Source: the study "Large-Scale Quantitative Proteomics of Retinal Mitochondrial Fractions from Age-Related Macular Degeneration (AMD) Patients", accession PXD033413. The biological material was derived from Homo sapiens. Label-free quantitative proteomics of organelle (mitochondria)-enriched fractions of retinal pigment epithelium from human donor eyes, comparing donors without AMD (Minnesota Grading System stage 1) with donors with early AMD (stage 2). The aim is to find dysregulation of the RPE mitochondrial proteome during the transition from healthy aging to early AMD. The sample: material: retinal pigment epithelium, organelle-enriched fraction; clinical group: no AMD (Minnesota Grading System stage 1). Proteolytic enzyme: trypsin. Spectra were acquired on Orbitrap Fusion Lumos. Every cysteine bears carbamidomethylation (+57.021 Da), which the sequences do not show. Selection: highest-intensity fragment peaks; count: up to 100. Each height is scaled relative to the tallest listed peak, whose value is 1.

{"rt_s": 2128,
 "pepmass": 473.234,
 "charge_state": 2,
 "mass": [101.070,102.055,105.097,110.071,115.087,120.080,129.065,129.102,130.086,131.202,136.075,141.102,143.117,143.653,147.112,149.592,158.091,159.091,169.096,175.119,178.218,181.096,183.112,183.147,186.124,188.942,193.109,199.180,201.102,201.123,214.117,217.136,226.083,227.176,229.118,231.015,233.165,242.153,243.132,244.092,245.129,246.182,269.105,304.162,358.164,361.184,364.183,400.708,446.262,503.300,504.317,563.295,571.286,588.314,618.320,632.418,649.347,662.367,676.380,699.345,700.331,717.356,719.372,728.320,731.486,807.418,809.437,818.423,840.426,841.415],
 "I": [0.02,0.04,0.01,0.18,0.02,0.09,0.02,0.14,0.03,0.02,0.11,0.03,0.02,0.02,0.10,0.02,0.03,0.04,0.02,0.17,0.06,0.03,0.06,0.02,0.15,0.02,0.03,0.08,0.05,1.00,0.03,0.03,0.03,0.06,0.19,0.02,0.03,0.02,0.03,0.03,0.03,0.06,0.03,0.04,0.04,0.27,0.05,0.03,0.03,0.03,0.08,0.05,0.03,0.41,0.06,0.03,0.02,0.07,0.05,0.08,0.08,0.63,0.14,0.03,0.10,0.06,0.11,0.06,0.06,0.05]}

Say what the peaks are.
{"y1 +R": 175.119, "y2 +E": 304.162, "y3 +G": 361.184, "y5 +NL": 588.314, "y6 +E": 717.356, "b2 +DL": 229.118, "b3 +E": 358.164, "y1-NH3": 158.091, "y5-NH3": 571.286, "y6-H2O": 699.345, "y6-NH3": 700.331, "a2": 201.123, "EN-H2O internal": 226.083, "EN internal": 244.092, "imm E": 102.055}

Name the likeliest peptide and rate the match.
DLENLGER (confident)

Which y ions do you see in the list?
y1, y2, y3, y5 and y6.

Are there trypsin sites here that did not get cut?
No missed sites.